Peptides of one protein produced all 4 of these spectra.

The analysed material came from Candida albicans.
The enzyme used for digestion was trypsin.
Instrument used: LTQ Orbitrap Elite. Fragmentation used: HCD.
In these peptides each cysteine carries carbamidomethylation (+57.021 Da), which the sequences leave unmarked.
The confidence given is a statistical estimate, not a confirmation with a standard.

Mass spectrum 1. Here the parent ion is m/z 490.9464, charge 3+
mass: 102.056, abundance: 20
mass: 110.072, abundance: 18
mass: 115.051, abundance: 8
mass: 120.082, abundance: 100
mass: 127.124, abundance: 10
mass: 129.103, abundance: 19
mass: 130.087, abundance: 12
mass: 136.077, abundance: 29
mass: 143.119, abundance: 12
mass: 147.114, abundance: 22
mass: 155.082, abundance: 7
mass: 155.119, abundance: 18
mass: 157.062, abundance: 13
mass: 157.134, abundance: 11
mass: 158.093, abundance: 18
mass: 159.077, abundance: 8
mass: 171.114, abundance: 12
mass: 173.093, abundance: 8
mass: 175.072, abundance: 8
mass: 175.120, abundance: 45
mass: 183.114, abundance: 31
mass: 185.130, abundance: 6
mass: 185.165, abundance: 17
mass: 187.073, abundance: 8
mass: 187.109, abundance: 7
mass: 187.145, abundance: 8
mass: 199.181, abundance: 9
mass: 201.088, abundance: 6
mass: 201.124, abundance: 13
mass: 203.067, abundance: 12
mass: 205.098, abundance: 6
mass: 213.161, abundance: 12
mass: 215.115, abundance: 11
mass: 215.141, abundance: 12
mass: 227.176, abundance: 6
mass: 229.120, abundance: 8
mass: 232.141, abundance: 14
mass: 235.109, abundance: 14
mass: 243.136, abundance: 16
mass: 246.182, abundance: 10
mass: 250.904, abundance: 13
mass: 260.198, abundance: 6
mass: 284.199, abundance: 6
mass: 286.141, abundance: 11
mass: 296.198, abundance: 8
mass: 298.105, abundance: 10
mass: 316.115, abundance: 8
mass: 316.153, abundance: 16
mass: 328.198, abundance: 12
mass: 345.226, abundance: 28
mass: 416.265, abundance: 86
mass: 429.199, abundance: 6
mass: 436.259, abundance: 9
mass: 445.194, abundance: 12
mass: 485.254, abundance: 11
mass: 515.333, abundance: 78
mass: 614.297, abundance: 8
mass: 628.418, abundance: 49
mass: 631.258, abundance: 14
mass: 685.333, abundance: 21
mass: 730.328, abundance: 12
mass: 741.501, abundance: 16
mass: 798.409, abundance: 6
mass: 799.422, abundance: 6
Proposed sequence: SDLEADVLLVAIGR
Confidence: firm
Marked peaks: 416.265 [y4]; 515.333 [y5]; 628.418 [y6]; 175.120 [y1]; 345.226 [y3]; 102.056 [imm. E]; 158.093 [y1-17]; 185.165 [internal VL-28]; 243.136 [internal LE]; 741.501 [y7]; 316.153 [b3]; 631.258 [b6]; 232.141 [y2]; 201.124 [internal DL-28]; 171.114 [internal VA]; 143.119 [internal VA-28]; 213.161 [internal VL]; 730.328 [b7]; 328.198 [y3-17]; 445.194 [b4]; 203.067 [b2]; 215.141 [internal LE-28]; 157.134 [internal AI-28]; 286.141 [internal ADV]; 215.115 [y2-17]; 298.105 [internal EAD-18]; 199.181 [internal LL-28]; 159.077 [internal AD-28]; 316.115 [internal EAD]; 175.072 [a2]; 229.120 [internal DL]; 187.073 [internal AD]; 173.093 [internal EA-28]; 227.176 [internal LL]; 284.199 [internal LVA]; 429.199 [internal DLEA]; 201.088 [internal EA]; 185.130 [internal AI]

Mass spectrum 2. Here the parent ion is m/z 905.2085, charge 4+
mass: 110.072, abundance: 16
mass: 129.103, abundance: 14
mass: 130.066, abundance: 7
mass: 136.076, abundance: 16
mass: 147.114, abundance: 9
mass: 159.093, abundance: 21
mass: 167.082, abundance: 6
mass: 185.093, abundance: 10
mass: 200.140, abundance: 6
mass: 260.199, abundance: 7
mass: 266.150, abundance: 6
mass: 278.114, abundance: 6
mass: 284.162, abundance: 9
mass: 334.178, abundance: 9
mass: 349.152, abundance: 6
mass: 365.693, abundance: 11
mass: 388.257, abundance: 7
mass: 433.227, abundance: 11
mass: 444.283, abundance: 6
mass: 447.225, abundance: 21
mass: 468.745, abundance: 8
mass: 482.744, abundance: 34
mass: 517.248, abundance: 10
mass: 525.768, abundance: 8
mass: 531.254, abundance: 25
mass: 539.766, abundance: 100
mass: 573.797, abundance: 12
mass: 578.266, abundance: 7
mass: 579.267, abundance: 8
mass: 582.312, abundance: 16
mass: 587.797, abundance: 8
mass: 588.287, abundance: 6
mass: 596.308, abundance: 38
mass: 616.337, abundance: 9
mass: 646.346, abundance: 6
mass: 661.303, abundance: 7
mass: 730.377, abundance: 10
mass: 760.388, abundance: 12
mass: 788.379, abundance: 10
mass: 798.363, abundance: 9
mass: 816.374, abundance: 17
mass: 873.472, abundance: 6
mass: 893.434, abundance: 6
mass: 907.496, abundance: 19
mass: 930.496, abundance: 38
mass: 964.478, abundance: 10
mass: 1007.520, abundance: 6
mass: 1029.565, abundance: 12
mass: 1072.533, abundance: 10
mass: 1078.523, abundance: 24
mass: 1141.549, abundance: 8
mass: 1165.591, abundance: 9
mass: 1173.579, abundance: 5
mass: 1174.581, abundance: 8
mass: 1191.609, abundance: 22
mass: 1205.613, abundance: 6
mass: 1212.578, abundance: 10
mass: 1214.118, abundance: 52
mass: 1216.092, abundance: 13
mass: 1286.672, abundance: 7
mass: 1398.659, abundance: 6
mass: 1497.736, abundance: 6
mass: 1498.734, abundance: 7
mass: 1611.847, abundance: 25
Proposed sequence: KGHGHVNYANIPSVMYTHPEVAWVGLNEEQLK
Confidence: firm
Marked peaks: 539.766 [b10^2+]; 1214.118 [y21^2+]; 930.496 [y8]; 596.308 [b11^2+]; 482.744 [b9^2+]; 531.254 [b10-17^2+]; 1611.847 [y14]; 1078.523 [b10]; 1191.609 [b11]; 159.093 [imm. W]; 447.225 [b8^2+]; 110.072 [imm. H]; 136.076 [imm. Y]; 129.103 [y1-18]; 760.388 [y6]; 1029.565 [y9]; 365.693 [b7^2+]; 730.377 [b7]; 185.093 [internal PS]; 1072.533 [y18^2+]; 964.478 [b9]; 284.162 [internal PSV]; 616.337 [b6]; 1165.591 [y20^2+]; 147.114 [y1]; 1174.581 [b11-17]; 587.797 [b11-17^2+]; 578.266 [internal PSVMY]; 1286.672 [y11]; 260.199 [y2]; 388.257 [y3]; 349.152 [internal NYA]; 278.114 [internal NY]; 646.346 [y5]; 167.082 [internal PS-18]; 873.472 [y7]; 266.150 [internal PSV-18]

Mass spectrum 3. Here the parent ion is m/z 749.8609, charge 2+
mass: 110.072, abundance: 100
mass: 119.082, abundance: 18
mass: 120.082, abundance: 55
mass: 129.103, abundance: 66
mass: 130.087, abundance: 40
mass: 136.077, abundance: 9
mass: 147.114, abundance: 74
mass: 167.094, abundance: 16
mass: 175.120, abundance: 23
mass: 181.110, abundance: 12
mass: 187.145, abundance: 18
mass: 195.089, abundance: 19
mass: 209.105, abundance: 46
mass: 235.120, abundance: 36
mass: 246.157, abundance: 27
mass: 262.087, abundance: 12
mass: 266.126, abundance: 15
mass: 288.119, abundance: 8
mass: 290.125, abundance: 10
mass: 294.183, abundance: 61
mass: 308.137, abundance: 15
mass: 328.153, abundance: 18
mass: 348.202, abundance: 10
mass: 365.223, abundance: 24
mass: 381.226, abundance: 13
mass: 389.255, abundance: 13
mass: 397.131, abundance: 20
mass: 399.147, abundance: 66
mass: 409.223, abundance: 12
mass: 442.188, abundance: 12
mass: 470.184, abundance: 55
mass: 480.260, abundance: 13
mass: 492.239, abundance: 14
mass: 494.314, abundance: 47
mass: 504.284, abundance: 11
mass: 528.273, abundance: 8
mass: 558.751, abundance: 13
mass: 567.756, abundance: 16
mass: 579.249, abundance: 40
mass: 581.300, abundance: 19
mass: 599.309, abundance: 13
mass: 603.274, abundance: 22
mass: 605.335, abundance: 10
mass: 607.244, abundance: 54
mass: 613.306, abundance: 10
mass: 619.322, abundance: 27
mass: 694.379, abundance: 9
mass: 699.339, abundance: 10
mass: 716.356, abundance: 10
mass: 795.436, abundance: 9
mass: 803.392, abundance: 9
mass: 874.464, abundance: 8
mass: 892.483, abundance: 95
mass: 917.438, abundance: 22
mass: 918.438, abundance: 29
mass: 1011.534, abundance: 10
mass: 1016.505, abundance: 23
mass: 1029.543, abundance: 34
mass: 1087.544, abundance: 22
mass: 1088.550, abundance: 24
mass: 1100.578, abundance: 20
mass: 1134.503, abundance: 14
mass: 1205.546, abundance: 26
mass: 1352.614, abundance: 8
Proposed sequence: TCHAHPTLSEAFK
Confidence: firm
Marked peaks: 110.072 [imm. H]; 892.483 [y8]; 147.114 [y1]; 129.103 [y1-18]; 399.147 [b3]; 294.183 [y2]; 470.184 [b4]; 120.082 [imm. F]; 607.244 [b5]; 209.105 [internal HA]; 579.249 [a5]; 130.087 [y1-17]; 235.120 [internal HP]; 1029.543 [y9]; 918.438 [b8]; 619.322 [y11^2+]; 1205.546 [b11]; 365.223 [y3]; 603.274 [b11^2+]; 1100.578 [y10]; 581.300 [y5]; 567.756 [b10^2+]; 1134.503 [b10]; 558.751 [b10-18^2+]; 599.309 [internal PTLSEA]; 181.110 [internal HA-28]; 262.087 [b2]; 442.188 [a4]; 699.339 [y12^2+]; 1011.534 [y9-18]; 694.379 [y6]; 795.436 [y7]; 528.273 [internal PTLSE]; 874.464 [y8-18]; 288.119 [internal SEA]; 1352.614 [b12]
Another precursor seems to contribute: TIGHAVNSPDDTIR, 2+, precursor 748.38. Ions: 175.120 [y1]; 389.255 [y3]; 409.223 [b4]; 480.260 [b5]; 504.284 [y4]; 716.356 [y6]; 803.392 [y7]; 917.438 [y8]; 1016.505 [y9]; 1087.544 [y10]

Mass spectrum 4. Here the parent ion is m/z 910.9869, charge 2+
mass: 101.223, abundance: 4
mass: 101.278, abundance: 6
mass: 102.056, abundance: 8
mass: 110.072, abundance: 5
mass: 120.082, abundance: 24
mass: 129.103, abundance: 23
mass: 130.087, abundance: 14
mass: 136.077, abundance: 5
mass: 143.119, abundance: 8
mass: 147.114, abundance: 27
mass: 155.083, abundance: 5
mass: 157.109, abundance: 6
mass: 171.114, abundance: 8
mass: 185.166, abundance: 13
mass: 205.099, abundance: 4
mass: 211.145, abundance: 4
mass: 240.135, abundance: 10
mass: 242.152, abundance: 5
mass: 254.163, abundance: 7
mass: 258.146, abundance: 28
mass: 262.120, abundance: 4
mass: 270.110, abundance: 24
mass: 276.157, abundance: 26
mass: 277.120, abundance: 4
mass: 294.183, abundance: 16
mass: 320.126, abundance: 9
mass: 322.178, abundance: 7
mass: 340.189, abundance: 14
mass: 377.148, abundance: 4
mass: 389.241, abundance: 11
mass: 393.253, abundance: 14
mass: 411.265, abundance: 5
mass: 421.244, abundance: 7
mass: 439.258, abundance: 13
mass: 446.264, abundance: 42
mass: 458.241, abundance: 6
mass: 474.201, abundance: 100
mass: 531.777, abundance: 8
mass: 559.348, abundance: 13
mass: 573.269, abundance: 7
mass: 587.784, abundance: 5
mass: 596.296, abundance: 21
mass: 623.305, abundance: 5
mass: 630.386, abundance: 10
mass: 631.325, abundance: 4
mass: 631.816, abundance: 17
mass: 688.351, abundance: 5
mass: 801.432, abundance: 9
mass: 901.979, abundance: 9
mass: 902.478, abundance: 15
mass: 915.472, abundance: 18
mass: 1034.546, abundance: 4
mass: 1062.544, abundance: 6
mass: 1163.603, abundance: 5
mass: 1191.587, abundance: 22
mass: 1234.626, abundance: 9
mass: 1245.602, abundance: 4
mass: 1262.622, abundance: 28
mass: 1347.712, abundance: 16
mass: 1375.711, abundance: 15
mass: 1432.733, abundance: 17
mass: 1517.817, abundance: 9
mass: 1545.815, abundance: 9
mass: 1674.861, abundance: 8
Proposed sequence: RPFTEGLNFEAIGLEK
Confidence: firm
Marked peaks: 446.264 [y4]; 258.146 [y2-18]; 1262.622 [b11]; 147.114 [y1]; 276.157 [y2]; 120.082 [imm. F]; 129.103 [y1-18]; 1191.587 [b10]; 596.296 [b10^2+]; 915.472 [b8]; 631.816 [b11^2+]; 1432.733 [b13]; 1347.712 [a12]; 902.478 [precursor-17^2+]; 1375.711 [b12]; 130.087 [y1-17]; 559.348 [y5]; 389.241 [y3]; 630.386 [y6]; 1517.817 [a14]; 1545.815 [b14]; 901.979 [precursor-18^2+]; 801.432 [b7]; 1234.626 [a11]; 1674.861 [b15]; 171.114 [internal GL]; 102.056 [imm. E]; 531.777 [b9^2+]; 143.119 [internal GL-28]; 254.163 [b2]; 1062.544 [b9]; 458.241 [b8^2+]; 242.152 [internal AIG]; 623.305 [b11-17^2+]; 688.351 [b6]; 587.784 [b10-17^2+]; 631.325 [b5]; 1034.546 [a9]; 277.120 [internal FE]; 262.120 [internal NF]; 1245.602 [b11-17]

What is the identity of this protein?
Dihydrolipoyl dehydrogenase (LPD1, Q59RQ6).

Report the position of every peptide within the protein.
SDLEADVLLVAIGR (285-298), RPFTEGLNFEAIGLEK (299-314), KGHGHVNYANIPSVMYTHPEVAWVGLNEEQLK (362-393), TCHAHPTLSEAFK (466-478).

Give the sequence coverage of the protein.
They cover 15% of the protein, 75 of its 491 residues.